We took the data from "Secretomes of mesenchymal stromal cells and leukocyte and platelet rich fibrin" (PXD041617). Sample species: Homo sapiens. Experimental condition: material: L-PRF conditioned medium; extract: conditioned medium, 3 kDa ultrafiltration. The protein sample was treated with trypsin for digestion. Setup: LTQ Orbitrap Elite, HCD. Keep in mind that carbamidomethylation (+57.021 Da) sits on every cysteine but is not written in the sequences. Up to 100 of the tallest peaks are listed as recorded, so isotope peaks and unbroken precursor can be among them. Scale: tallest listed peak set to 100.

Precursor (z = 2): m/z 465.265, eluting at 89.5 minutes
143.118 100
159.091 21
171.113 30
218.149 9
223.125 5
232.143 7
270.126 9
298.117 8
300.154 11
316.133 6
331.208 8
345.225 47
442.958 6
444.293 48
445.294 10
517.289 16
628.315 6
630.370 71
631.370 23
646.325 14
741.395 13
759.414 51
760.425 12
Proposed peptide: GLEWVGRI, probability 99%
Modifications: none | Monoisotopic mass: 928.5131 Da | Explained intensity: 78% | Backbone bonds with an ion: 4 of 7 | Observed mass: 928.515 Da | Residues whose order the peaks leave open: G1-L2, G6-I8
Identified fragments: [(143.12, "a2"), (159.09, "imm W"), (171.11, "b2"), (300.15, "b3"), (345.23, "y3"), (444.29, "y4"), (445.29, "y4 13C"), (630.37, "y5"), (631.37, "y5 13C"), (759.41, "y6")]